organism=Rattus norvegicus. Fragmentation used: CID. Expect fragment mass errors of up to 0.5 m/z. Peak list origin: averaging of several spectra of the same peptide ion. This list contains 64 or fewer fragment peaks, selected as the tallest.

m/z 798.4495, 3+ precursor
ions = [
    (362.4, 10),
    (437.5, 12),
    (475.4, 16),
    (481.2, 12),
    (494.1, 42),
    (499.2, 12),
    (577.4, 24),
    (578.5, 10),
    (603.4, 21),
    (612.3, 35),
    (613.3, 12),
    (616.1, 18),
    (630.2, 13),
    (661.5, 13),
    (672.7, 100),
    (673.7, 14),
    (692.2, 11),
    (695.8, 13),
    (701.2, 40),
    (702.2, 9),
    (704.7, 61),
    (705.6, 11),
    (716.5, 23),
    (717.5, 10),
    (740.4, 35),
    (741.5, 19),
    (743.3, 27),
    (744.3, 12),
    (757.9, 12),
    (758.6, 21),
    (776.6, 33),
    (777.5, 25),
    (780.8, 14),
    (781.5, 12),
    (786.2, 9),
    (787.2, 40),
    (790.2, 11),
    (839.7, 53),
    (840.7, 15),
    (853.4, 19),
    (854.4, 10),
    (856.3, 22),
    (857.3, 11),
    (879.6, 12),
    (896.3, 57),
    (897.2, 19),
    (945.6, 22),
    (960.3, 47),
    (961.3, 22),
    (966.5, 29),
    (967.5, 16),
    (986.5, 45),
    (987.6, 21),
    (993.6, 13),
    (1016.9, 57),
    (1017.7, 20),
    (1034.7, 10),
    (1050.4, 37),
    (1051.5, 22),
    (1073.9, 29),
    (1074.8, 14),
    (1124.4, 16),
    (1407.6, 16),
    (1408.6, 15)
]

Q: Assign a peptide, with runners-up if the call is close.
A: GRLPPGPTPLPFIGNYLQLNTK 0.99

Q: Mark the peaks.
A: b13²⁺ 672.7, y12²⁺ 704.7, b19²⁺ 1016.9, b17²⁺ 896.3, b16²⁺ 839.7, b18²⁺ 960.3, b10 986.5, b10²⁺ 494.1, b14²⁺ 701.2, y9 1050.4, b8 776.6, b20²⁺ 1073.9, y6 716.5, y9 13C 1051.5, b10 13C 987.6, y5 603.4, b12²⁺ 616.1, y4 475.4, y12 1407.6, b21²⁺ 1124.4, y12 13C 1408.6, y8 993.6, b9²⁺ 437.5, b15²⁺ 757.9, y7 879.6, y6 13C 717.5, y3 362.4

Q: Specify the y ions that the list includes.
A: y3, y4, y5, y6, y7, y8, y9 and y12.

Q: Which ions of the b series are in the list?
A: b8, b9, b10, b12, b13, b14, b15, b16, b17, b18, b19, b20 and b21.